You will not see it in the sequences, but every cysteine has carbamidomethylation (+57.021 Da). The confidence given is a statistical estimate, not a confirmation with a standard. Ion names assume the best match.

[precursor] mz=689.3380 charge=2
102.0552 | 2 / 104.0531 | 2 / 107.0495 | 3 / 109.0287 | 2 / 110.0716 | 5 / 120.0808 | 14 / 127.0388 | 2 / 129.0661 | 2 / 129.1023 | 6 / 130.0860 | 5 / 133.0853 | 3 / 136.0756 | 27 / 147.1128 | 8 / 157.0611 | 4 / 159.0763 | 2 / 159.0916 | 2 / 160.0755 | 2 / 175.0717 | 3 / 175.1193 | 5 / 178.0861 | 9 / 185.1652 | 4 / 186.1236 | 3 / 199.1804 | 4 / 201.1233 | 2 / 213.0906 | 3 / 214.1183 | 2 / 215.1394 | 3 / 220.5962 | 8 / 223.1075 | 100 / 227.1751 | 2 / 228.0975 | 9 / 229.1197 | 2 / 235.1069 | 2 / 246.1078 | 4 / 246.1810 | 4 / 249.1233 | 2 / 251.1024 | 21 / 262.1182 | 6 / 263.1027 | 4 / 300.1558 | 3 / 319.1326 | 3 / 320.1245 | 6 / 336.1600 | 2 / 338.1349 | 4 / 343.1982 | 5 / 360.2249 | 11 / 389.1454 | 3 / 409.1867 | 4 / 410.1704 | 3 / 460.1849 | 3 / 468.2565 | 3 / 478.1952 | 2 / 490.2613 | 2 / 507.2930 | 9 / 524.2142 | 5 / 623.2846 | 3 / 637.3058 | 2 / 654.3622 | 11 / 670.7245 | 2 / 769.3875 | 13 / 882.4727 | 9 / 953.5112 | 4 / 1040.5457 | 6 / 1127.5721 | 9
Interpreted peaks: 147.1128 (y1 +K); 246.1810 (y2 +V); 360.2249 (y3 +N); 507.2930 (y4 +F); 654.3622 (y5 +F); 769.3875 (y6 +D); 882.4727 (y7 +I); 953.5112 (y8 +A); 1040.5457 (y9 +S); 1127.5721 (y10 +S); 251.1024 (b2 +SY); 338.1349 (b3 +S); 129.1023 (y1-H2O); 130.0860 (y1-NH3); 343.1982 (y3-NH3); 490.2613 (y4-NH3); 468.2565 (y8-H2O++); 637.3058 (y11-NH3++); 320.1245 (b3-H2O); 478.1952 (b5-H2O); 223.1075 (a2); 157.0611 (SS-H2O internal); 159.0763 (SA internal); 175.0717 (SS internal); 186.1236 (NV-CO internal); 201.1233 (ID-CO internal); 214.1183 (NV internal); 228.0975 (SSA-H2O internal); 229.1197 (ID internal); 235.1069 (DF-CO internal); 246.1078 (SSA internal); 262.1182 (FN internal); 263.1027 (DF internal); 300.1558 (AID internal); 409.1867 (FFN internal); 410.1704 (DFF internal); 524.2142 (DFFN internal); 120.0808 (F immonium); 136.0756 (Y immonium)
Candidates:
* SYSSAIDFFNVK (confidence 99%)
Modifications: none
Molecular formula: C64H92N14O20
Mass error: +0.2 ppm
Cleavages seen: 10 of 11
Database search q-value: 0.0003
Observed mass: 1376.661 Da
Residues whose order the peaks leave open: S1-Y2

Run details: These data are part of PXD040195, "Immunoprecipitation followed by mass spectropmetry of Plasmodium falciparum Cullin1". Origin (species): Plasmodium falciparum 3D7. The protease used was trypsin. Instrument = Q Exactive HF; fragmentation = HCD.